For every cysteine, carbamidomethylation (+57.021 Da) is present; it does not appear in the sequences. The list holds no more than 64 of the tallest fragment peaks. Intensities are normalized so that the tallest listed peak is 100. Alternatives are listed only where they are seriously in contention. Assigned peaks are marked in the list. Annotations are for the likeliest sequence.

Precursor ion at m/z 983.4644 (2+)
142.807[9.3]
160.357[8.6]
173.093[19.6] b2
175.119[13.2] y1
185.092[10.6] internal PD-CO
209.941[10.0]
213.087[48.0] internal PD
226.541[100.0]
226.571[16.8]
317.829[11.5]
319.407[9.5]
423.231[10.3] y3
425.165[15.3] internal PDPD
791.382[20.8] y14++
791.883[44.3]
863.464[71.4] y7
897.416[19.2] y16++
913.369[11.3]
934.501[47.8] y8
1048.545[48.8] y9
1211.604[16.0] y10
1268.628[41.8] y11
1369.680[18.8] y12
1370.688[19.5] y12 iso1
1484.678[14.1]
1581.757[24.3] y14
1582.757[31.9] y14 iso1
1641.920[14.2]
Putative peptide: TAPDPDTGYNAPTELTFR
Confidence: very strong
Modifications: none
Chemical formula: C86H128N22O31
Calculated monoisotopic mass: 1964.9116 Da
Mass error: +1.4 ppm
Explained intensity: 66%
Protein: Oxidative stress survival Svf1-like protein (FOMPIDRAFT_96051, S8G5T7)
Residues: 310-327

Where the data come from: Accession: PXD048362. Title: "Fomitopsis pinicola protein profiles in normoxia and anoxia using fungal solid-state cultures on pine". The origin of the sample is Fomitopsis pinicola. The digestion used trypsin. Spectra were acquired on Orbitrap Exploris 480.